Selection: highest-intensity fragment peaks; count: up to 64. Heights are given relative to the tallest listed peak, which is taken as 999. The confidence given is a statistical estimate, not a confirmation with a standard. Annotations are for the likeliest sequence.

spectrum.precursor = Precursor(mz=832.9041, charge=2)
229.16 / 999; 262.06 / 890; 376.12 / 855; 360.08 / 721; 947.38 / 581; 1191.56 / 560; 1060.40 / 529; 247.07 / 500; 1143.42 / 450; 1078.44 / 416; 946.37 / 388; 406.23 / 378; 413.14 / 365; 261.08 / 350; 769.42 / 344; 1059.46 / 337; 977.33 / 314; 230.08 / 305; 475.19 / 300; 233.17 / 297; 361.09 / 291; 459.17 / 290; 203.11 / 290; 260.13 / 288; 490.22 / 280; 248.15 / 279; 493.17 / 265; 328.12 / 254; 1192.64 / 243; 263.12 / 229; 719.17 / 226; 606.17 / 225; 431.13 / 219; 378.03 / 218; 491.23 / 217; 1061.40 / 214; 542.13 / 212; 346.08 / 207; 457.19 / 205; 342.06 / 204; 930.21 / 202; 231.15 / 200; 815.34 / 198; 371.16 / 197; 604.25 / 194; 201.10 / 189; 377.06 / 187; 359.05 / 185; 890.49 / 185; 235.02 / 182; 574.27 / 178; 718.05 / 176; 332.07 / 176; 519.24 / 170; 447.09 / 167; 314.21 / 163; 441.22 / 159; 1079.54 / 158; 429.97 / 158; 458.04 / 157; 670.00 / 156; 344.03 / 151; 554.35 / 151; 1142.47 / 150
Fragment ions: 260.13 (y2 +LK) | 490.22 (y4 +TE) | 604.25 (y5 +N) | 946.37 (y8 +NNN) | 1059.46 (y9 +I) | 229.16 (b2 +ID) | 360.08 (b3 +M) | 459.17 (b4 +V) | 606.17 (b5 +M(+15.99)) | 947.38 (b8 +INN) | 371.16 (y3-H2O) | 342.06 (b3-H2O) | 441.22 (b4-H2O) | 201.10 (a2) | 332.07 (a3) | 431.13 (a4) | 719.17 (b6 or y12(2+)) | 815.34 (b7-H2O or y7-NH3)
First choice: IDMVM(+15.99)INNNNTELK [weak]; IDM(+15.99)VMINNNNTELK [weak]
Organism: Bacillus subtilis | Observed mass: 1663.794 Da

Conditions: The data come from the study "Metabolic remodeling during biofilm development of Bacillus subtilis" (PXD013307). The sample originates from Bacillus subtilis subsp. subtilis NCIB 3610 = ATCC 6051 = DSM 10. Sample conditions: strain: NCIB 3610; material: pellicle biofilm cells; time: 28 h. enzyme=trypsin. These are HCD spectra. Fragment masses are of low resolution, good to about 0.5 m/z.